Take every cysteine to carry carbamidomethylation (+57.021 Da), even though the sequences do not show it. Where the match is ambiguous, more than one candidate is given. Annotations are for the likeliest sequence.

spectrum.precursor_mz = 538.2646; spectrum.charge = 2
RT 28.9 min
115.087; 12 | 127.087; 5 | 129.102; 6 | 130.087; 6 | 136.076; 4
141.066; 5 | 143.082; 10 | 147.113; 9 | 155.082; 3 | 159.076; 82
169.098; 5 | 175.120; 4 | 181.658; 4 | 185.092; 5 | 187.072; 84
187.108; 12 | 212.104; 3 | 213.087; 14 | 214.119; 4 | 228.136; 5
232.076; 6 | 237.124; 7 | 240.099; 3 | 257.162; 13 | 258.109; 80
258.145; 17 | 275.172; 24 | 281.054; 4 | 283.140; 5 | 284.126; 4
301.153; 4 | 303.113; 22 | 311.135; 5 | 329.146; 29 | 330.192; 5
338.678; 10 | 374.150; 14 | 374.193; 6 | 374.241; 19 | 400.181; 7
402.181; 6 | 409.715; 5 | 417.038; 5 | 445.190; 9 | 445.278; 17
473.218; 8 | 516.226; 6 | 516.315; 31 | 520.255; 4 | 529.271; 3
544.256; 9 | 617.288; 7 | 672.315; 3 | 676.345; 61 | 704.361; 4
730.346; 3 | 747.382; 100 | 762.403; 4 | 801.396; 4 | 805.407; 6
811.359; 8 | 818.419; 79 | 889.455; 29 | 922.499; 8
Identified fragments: 115.087 [internal-AA-CO], 129.102 [y1-H2O], 130.087 [y1-NH3], 143.082 [internal-AA], 147.113 [y1], 159.076 [a2], 187.072 [b2], 214.119 [internal-AAA], 228.136 [internal-VQ], 232.076 [internal-AC], 240.099 [b3-H2O], 257.162 [y2-H2O], 258.109 [b3], 258.145 [y2-NH3], 275.172 [y2], 301.153 [a4], 303.113 [internal-AAC], 311.135 [b4-H2O], 329.146 [b4], 338.678 [y6²⁺], 374.150 [internal-AAAC], 374.193 [y7²⁺], 374.241 [y3], 400.181 [b5], 402.181 [internal-CAAV], 409.715 [y8²⁺], 445.278 [y4], 516.315 [y5], 676.345 [y6], 747.382 [y7], 801.396 [y8-NH3], 818.419 [y8], 889.455 [y9]
Proposed peptides:
- DAAAACAAVQK	99%
Mods: only the fixed ones
Mass error: +1.7 ppm
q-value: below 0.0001
Protein match: Glutamate synthase [NADPH] large chain (gltB, P96218)
Residues: 99-109
Species: Mycobacterium tuberculosis
Observed mass: 1074.515 Da

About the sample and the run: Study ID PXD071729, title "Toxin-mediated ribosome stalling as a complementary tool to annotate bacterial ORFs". The origin of the sample is Mycobacterium tuberculosis H37Rv. Protein cleavage by trypsin. Instrument: Orbitrap Eclipse.